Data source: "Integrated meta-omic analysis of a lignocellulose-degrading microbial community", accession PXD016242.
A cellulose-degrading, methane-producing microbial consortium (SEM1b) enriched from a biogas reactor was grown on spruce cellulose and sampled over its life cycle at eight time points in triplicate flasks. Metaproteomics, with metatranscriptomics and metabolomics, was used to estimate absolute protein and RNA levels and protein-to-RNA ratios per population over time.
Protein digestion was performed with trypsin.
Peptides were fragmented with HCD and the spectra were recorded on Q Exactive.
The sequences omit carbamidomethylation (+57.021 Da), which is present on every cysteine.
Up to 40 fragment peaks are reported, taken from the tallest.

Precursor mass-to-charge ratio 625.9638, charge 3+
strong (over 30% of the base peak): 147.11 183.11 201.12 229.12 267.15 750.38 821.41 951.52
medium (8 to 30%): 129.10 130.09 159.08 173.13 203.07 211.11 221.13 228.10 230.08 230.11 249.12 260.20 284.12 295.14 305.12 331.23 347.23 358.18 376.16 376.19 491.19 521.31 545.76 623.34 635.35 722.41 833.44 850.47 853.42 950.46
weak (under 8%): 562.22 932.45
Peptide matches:
- EVFFTGSGTEADNW(+3.99)AIK: 0.90
Modified residues: oxidation to kynurenine on W14
Formula: C84H122N20O29
Theoretical neutral mass: 1874.8687 Da
Precursor error: +0.5 ppm
Intensity explained: 70%
Bonds covered: 10 of 16
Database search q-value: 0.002
Protein match: Cysteine desulfurase IscS (iscS, A3DDC6)
Residues the ladder does not order: E1-V2, F4-T9
Fragment assignments: 129.10 (y1-H2O); 130.09 (y1-NH3); 147.11 (y1); 159.08 (int TG); 201.12 (a2); 211.11 (b2-H2O); 221.13 (int FT-CO); 229.12 (b2); 230.08 (int DN); 249.12 (int FT); 260.20 (y2); 267.15 (int FF-CO); 295.14 (int FF); 305.12 (int NW(+3.99)); 331.23 (y3); 358.18 (b3-H2O); 376.16 (int NW(+3.99)A); 376.19 (b3); 491.19 (int ADNW(+3.99)); 521.31 (y4); 545.76 (y10-H2O²⁺); 635.35 (y5); 750.38 (y6); 821.41 (y7); 932.45 (y8-H2O); 950.46 (y8)